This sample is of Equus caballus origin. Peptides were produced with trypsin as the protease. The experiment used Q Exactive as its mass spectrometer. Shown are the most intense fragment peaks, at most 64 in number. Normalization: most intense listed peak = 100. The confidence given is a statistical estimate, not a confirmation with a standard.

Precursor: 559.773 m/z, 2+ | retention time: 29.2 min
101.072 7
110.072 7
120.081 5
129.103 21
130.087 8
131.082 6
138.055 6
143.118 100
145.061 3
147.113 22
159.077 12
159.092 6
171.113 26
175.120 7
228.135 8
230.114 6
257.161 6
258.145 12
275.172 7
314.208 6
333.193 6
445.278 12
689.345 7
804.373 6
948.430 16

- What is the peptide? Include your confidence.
  GLGSDEDGLQK
Probability: 99%

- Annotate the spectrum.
  143.12 [a2]; 171.11 [b2]; 147.11 [y1]; 129.10 [y1-H2O]; 948.43 [y9]; 258.15 [y2-NH3]; 445.28 [y4]; 228.14 [b3]; 130.09 [y1-NH3]; 101.07 [immonium Q]; 689.35 [y6]; 275.17 [y2]; 804.37 [y7]; 257.16 [y2-H2O]; 145.06 [internal-GS]

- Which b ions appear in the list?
  b2 and b3.